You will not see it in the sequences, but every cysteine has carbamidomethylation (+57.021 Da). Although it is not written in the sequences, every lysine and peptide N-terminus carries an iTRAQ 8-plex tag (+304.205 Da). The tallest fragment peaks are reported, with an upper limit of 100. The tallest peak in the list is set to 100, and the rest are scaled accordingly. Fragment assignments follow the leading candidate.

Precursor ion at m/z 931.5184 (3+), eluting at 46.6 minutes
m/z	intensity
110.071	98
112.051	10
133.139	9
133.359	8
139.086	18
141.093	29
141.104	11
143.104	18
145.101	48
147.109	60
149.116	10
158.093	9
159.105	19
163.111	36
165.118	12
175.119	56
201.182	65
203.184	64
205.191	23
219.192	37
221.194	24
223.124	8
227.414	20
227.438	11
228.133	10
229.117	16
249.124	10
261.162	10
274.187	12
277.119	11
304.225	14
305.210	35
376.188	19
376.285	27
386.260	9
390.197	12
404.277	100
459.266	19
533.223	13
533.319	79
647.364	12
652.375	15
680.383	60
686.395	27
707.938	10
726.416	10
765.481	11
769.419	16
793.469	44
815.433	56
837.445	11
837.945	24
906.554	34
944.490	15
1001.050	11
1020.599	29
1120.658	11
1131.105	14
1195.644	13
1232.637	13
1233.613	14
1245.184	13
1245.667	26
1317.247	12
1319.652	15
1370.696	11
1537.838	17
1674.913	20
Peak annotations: 110.071 (Imm-H) | 158.093 (y1-NH3) | 175.119 (y1) | 274.187 (y2) | 305.210 (tag ion) | 376.285 (a1) | 404.277 (b1) | 459.266 (y4) | 533.319 (b2) | 680.383 (b3) | 686.395 (y6) | 765.481 (a4) | 793.469 (b4) | 815.433 (y7) | 837.445 (y12++) | 906.554 (b5) | 1020.599 (b6)
Ranking:
* VEFLLNVHSSKDEVQNAVR | 0.99
Theoretical neutral mass: 2791.5442 Da
Mass error: -3.9 ppm
Explained intensity: 42%
Bond coverage: 12 of 18
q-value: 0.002
Measured neutral mass: 2791.533 Da
Order not fixed by the main ion series: H8-D12, V14-Q15, N16-A17

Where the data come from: Origin (species): Capra hircus. The sample: strain: Anhui white goat; material: ovary; itraq mix: prepubertal and pubertal ovaries. The proteins were cleaved with trypsin. Acquired on Q Exactive HF.